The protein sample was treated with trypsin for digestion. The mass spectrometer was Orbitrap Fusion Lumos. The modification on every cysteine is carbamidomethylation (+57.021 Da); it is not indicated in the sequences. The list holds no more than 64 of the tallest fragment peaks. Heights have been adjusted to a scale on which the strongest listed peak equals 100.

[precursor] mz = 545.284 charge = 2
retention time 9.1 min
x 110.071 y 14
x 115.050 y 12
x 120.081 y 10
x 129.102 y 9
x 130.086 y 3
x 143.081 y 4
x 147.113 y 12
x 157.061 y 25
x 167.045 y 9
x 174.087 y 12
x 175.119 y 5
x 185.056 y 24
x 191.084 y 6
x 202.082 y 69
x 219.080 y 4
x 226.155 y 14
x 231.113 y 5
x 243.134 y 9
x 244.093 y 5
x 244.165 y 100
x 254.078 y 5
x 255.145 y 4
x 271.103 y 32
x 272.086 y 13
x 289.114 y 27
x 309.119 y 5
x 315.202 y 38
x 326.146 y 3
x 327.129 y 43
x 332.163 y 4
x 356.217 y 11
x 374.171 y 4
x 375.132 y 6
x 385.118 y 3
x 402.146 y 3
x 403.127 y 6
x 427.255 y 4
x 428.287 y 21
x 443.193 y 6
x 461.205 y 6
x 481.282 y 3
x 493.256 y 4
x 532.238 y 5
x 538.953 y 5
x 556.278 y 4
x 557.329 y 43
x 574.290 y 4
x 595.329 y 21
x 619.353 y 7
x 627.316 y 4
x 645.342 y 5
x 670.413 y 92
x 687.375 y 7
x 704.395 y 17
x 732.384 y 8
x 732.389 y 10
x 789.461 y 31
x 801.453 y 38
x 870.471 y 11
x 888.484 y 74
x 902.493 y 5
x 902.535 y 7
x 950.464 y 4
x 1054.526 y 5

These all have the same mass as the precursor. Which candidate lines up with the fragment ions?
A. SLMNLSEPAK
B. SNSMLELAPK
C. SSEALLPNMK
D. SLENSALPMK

Choice B (SNSMLELAPK). Series b and y, matched ions: 3 for A, 10 for B, 1 for C and 1 for D.

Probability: 99%
What each peak is:
  244.165 y2
  670.413 y6
  888.484 y8
  202.082 b2
  557.329 y5
  801.453 y7
  315.202 y3
  271.103 b3-H2O
  289.114 b3
  185.056 b2-NH3
  428.287 y4
  226.155 y2-H2O
  272.086 b3-NH3
  147.113 y1
  174.087 a2
  356.217 internal LEL
  870.471 y8-H2O
  129.102 y1-H2O
  243.134 internal LE
  461.205 internal SMLE
  403.127 b4-NH3
  191.084 internal SM-CO
  493.256 y9-NH3²⁺
  219.080 internal SM
  332.163 internal SML
  427.255 internal LELA
  130.086 y1-NH3
  402.146 b4-H2O